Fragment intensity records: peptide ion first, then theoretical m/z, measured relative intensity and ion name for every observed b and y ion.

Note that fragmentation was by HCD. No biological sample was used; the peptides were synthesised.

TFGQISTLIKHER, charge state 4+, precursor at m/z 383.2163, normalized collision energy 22
175.1190,111 [y1]
249.1234,239 [b2]
285.1613,43 [y4^2]
299.5153,39 [y7^3]
304.1616,59 [y2]
306.1448,45 [b3]
328.5259,73 [y8^3]
341.7034,123 [y5^2]
398.2454,233 [y6^2]
434.2034,324 [b4]
441.2205,155 [y3]
448.7693,718 [y7^2]
476.9368,48 [y12^3]
492.2853,1000 [y8^2]
545.3188,202 [b10^2]
547.2875,176 [b5]
548.8273,191 [y9^2]
569.3154,149 [y4]
641.3673,37 [y11^2]
682.3995,115 [y5]

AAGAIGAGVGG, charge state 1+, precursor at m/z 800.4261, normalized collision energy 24
133.0608,2 [y2]
143.0815,1 [b2]
232.1292,19 [y3]
271.1401,197 [b4]
289.1506,25 [y4]
360.1878,81 [y5]
384.2242,251 [b5]
417.2092,685 [y6]
441.2456,230 [b6]
512.2827,499 [b7]
530.2933,264 [y7]
569.3042,394 [b8]
601.3304,29 [y8]
658.3519,66 [y9]
668.3726,1000 [b9]
725.3940,181 [b10]
729.3890,5 [y10]

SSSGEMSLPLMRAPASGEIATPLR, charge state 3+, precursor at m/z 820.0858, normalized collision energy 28
175.1190,17 [y1]
385.2558,13 [y3]
486.3035,20 [y4]
556.3090,36 [y11^2]
557.3406,33 [y5]
579.2079,13 [b6]
666.2399,12 [b7]
669.8781,61 [y13^2]
674.3234,13 [b13^2]
735.3983,51 [y14^2]
758.3683,18 [b15^2]
779.3240,36 [b8]
791.9403,19 [y15^2]
801.8843,14 [b16^2]
840.4667,1000 [y16^2]
856.4887,27 [y8]
897.0087,99 [y17^2]
940.5248,193 [y18^2]
943.5208,30 [y9]
1014.5579,117 [y10]
1111.6106,43 [y11]
1347.6395,14 [b13]

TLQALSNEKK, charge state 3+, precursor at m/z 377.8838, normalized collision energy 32
147.1128,462 [y1]
215.1390,302 [b2]
275.2078,475 [y2]
303.1663,126 [y5^2]
343.1976,104 [b3]
359.7083,132 [y6^2]
395.2269,74 [y7^2]
404.2504,150 [y3]
414.2347,48 [b4]
518.2933,229 [y4]
605.3253,1000 [y5]
718.4094,416 [y6]
789.4465,272 [y7]

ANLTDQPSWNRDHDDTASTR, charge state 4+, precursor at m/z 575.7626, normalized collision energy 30
175.1190,142 [y1]
186.0873,481 [b2]
299.1714,47 [b3]
363.1987,57 [y3]
451.7018,42 [y8^2]
535.2834,196 [y5]
553.2487,392 [y14^3]
634.2772,84 [y16^3]
644.2872,74 [y11^2]
650.3104,164 [y6]
667.9597,101 [y17^3]
705.6544,47 [y18^3]
737.3269,152 [y12^2]
765.3373,125 [y7]
780.8429,135 [y13^2]
829.3693,1000 [y14^2]
893.3986,103 [y15^2]
902.3962,72 [y8]
950.9120,110 [y16^2]

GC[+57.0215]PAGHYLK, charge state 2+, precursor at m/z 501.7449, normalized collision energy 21
147.1128,26 [y1]
218.0594,558 [b2]
260.1969,12 [y2]
315.1122,6 [b3]
386.1493,18 [b4]
393.2189,1000 [y7^2]
423.2602,12 [y3]
428.6922,3 [b8^2]
443.1707,6 [b5]
473.2342,26 [y8^2]
560.3191,9 [y4]
580.2296,10 [b6]
617.3406,43 [y5]
688.3777,30 [y6]
743.2930,9 [b7]
785.4304,931 [y7]
856.3770,26 [b8]

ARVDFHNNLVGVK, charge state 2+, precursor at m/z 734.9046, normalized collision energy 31
147.1128,277 [y1]
246.1812,88 [y2]
303.2027,569 [y3]
402.2711,249 [y4]
420.7092,109 [b7^2]
442.2408,335 [b4]
477.7307,1000 [b8^2]
534.2727,642 [b9^2]
583.8069,244 [b10^2]
589.3093,66 [b5]
612.3176,750 [b11^2]
621.3355,39 [y11^2]
661.8518,231 [b12^2]
743.4410,65 [y7]
840.4111,78 [b7]
954.4540,110 [b8]
1027.5684,120 [y9]
1067.5381,196 [b9]
1166.6066,271 [b10]
1223.6279,94 [b11]

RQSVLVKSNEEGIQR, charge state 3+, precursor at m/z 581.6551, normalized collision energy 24
175.1190,165 [y1]
303.1775,104 [y2]
416.2616,54 [y3]
449.7771,211 [b8^2]
466.7253,151 [y8^2]
471.2674,143 [b4]
473.2831,309 [y4]
506.7986,124 [b9^2]
530.7727,314 [y9^2]
571.3198,207 [b10^2]
580.3069,112 [y10^2]
584.3515,442 [b5]
602.3256,347 [y5]
635.8411,222 [b11^2]
636.8489,44 [y11^2]
683.4199,1000 [b6]
720.8939,44 [b13^2]
731.3682,215 [y6]
784.9232,93 [b14^2]
793.9285,105 [y14^2]
811.5148,214 [b7]
845.4112,247 [y7]
932.4432,702 [y8]
1060.5382,131 [y9]